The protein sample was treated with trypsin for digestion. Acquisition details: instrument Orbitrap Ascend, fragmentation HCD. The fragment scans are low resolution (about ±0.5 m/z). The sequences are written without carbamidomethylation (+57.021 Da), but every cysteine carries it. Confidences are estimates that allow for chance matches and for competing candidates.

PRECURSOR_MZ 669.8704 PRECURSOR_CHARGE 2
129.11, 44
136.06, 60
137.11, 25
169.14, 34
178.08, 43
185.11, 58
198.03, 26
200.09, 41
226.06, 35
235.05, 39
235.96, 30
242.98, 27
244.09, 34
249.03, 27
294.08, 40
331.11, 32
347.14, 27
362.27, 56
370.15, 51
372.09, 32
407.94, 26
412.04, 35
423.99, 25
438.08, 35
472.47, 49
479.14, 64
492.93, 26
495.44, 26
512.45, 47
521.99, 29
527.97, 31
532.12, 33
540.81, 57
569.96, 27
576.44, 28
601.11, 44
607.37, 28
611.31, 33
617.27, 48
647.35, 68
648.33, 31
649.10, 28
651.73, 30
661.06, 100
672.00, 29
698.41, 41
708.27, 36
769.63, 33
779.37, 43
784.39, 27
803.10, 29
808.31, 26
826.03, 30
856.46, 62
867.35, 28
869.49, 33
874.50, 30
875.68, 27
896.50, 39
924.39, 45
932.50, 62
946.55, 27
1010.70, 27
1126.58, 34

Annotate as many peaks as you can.
611.31 [y5+]; 698.41 [y6+]; 856.46 [y8+]; 370.15 [b4+]; 185.11 [y1+ or b2+]; 661.06 [precursor-H2O++]

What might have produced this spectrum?
IAGQISASVAQQR(+10)
Estimated probability: 0.99

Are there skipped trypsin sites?
The peptide contains none.

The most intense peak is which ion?
Identity of m/z 661.06: precursor-H2O++ - the whole peptide after loss of water.